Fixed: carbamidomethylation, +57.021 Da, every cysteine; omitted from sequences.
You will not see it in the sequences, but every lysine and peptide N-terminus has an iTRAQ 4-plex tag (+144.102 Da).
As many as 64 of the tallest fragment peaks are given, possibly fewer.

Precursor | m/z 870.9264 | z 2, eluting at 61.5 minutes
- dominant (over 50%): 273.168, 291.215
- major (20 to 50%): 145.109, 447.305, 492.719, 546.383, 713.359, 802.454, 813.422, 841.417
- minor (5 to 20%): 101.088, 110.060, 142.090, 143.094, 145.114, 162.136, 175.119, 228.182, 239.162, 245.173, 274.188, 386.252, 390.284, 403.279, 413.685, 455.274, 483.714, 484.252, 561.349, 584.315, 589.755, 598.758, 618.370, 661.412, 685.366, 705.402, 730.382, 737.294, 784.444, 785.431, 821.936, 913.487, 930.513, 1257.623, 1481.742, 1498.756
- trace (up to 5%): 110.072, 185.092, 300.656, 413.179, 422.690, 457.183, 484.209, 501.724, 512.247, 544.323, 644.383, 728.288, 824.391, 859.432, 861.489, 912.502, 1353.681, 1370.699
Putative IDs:
1. QLS(+79.97)EEQPSGNGVK (confidence 0.99)
Elemental formula: C64[13C]6H118N19[15N]2O28P | Monoisotopic mass: 1739.8335 Da | Error: +2.7 ppm | Bonds covered: 10 of 12 | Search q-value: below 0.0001 | Organism: Mus musculus | Measured neutral mass: 1739.838 Da | Order not fixed by the main ion series: S3-E5
Assignments: 291.215 [y1] | 390.284 [y2] | 447.305 [y3] | 561.349 [y4] | 618.370 [y5] | 705.402 [y6] | 802.454 [y7] | 930.513 [y8] | 273.168 [b1] | 386.252 [b2] | 274.188 [y1-17] | 544.323 [y4-17] | 784.444 [y7-18] | 785.431 [y7-17] | 912.502 [y8-18] | 913.487 [y8-17] | 1257.623 [y11-98] | 1370.699 [y12-98] | 455.274 [b3-98] | 584.315 [b4-98] | 713.359 [b5-98] | 841.417 [b6-98] | 245.173 [a1] | 821.936 [precursor-98^2+] | 185.092 [internal-PS] | 413.179 [internal-PSGNG] | 512.247 [internal-PSGNGV] | 145.109 [cleaved tag]

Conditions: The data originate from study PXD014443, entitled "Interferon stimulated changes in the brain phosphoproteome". The sample was sourced from Mus musculus. Recorded for this sample: material: primary astrocytes; extract: singly phosphorylated peptides; fraction: 2. The proteins had been digested by trypsin. Measured on Q Exactive.